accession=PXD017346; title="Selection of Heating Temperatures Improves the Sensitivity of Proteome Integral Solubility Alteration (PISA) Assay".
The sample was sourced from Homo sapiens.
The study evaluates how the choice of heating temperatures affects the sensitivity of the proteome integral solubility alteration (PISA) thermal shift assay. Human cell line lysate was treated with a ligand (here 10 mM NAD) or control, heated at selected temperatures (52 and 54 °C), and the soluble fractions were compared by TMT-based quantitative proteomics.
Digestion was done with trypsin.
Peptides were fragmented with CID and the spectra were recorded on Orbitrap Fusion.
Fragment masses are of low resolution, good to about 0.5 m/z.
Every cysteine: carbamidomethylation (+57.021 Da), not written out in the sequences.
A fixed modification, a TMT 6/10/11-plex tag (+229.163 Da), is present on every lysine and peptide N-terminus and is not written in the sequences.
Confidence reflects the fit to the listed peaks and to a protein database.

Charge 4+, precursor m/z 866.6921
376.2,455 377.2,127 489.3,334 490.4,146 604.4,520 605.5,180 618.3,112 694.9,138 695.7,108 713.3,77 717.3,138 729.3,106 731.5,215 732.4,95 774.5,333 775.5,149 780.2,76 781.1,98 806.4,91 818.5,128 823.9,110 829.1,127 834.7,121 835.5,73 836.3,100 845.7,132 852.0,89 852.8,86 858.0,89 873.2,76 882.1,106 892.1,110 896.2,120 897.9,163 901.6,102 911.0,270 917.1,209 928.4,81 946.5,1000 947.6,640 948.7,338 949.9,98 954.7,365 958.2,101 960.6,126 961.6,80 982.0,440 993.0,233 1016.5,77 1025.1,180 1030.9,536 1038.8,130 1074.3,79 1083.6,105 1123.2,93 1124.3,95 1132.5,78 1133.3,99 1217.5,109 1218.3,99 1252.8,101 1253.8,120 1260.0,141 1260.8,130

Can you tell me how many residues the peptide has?
29 residues in total.

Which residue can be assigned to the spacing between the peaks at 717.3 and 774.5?
The gap amounts to 57.2; the matching residue is glycine (G) at residue mass 57.0.

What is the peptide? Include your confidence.
FLQISQPEDTNGDSGGQCVGLADAGLDLK 99%

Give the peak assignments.
376.2 → y1
489.3 → y2
604.4 → y3
605.5 → y3 13C
618.3 → b3
713.3 → b4-H2O
717.3 → y4
731.5 → b4
732.4 → b4 13C
774.5 → y5
775.5 → y5 13C
818.5 → b5
823.9 → y14++
852.0 → y15++
946.5 → b6
947.6 → b6 13C
960.6 → y7
961.6 → y7 13C
1038.8 → y19++
1123.2 → b19-H2O++
1132.5 → b19++
1252.8 → b22++

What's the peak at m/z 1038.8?
It is y19++ at m/z 1038.8: the last 19 residues (NGDSGGQCVGLADAGLDLK), charge 2+.

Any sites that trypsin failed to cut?
None.